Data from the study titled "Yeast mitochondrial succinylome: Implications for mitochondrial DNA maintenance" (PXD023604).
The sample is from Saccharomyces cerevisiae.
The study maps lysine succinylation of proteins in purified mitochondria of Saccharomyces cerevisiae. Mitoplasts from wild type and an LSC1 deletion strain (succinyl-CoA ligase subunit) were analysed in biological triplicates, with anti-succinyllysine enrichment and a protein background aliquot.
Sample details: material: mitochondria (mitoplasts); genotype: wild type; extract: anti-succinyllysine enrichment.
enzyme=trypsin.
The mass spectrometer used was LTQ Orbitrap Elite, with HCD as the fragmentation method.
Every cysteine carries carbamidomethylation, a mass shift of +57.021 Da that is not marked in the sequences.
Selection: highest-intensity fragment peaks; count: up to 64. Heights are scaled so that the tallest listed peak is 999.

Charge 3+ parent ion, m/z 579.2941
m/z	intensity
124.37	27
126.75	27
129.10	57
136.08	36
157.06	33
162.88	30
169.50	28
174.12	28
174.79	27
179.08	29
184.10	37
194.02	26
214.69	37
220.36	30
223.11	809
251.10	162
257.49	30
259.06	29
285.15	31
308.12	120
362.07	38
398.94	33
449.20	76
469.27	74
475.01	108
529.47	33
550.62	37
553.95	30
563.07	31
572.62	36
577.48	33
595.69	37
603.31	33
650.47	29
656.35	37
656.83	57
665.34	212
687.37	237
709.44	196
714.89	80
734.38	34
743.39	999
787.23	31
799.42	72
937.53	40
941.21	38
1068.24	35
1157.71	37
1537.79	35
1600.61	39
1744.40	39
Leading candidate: SYGVQYTHIPSK(+100.02)QK
Match probability: 30%
Also possible: SYGVQYTHIPSKQK(+100.02) [10%]
Explained peaks (first sequence):
129.10	y1-18
136.08	imm(Y)
223.11	a2
251.10	b2
285.15	int(GVQ)
308.12	b3
656.35	y10-18^2
656.83	y10-17^2
665.34	y10^2
687.37	y5
714.89	y11^2
734.38	y12-18^2
743.39	y12^2
937.53	y7